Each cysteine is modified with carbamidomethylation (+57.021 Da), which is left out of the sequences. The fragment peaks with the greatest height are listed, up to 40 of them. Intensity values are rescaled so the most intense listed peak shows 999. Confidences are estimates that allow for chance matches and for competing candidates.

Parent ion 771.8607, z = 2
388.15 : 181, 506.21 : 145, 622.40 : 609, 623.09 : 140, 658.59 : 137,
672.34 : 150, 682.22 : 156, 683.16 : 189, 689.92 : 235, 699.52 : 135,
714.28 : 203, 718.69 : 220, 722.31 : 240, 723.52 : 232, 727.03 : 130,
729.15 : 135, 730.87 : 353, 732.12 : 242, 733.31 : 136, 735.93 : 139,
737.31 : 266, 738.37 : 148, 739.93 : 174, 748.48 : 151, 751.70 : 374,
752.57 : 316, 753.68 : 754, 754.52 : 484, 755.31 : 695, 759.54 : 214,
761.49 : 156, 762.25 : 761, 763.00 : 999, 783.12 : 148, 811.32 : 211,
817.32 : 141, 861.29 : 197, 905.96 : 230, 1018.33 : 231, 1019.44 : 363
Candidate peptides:
#1 M[+15.9949]EDNLLEFFPSGK - fairly high
Elemental formula: C69H103N15O23S | Calculated mass: 1541.7072 Da | Error: -0.2 ppm | Share of listed intensity explained: 22% | Backbone bonds with an ion: 4 of 12 | Order not fixed by the main ion series: M1-N4, P10-K13
Peak assignments: y4 = 388.15; y6 = 682.22; y7 = 811.32; b4 = 506.21; b6 = 732.12; b7 = 861.29; b6-H2O = 714.28; precursor-H2O++ = 763.00; b6 isotope = 733.31

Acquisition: The protease used was trypsin. Note that fragmentation was by CID. Low-resolution MS/MS; allow 0.5 m/z on fragment masses.